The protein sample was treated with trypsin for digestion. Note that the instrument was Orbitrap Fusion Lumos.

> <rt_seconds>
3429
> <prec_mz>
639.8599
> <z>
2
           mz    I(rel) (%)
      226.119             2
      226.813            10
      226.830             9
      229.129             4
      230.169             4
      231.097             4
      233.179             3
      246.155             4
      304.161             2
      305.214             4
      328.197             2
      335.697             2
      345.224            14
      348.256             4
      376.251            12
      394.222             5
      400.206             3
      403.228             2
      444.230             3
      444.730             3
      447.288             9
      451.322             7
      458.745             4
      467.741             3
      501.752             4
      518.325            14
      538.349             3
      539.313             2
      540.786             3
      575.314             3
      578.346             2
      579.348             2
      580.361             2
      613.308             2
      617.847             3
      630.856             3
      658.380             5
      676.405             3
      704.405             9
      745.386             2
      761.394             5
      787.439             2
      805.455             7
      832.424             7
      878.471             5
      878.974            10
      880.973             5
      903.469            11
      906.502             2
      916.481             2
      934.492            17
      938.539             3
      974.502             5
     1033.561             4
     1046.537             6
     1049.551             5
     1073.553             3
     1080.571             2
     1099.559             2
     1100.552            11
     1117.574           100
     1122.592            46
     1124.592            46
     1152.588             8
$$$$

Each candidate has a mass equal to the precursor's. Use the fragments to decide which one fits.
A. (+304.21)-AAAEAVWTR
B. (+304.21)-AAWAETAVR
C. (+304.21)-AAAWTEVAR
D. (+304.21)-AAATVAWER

Chosen: C ((+304.21)-AAAWTEVAR). Count of matched b and y ions: 6 for A, 8 for B, 13 for C and 7 for D.

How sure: 99%
Labelled peaks:
y2: 246.155
y3: 345.224
y5: 575.314
y6: 761.394
y7: 832.424
y8: 903.469
b1: 376.251
b2: 447.288
b3: 518.325
b4: 704.405
b5: 805.455
b6: 934.492
b7: 1033.561
y2-NH3: 229.129
y3-NH3: 328.197
b5-H2O: 787.439
b6-H2O: 916.481
a1: 348.256
a4: 676.405
a6: 906.502
precursor-H2O²⁺: 630.856
tag ion: 305.214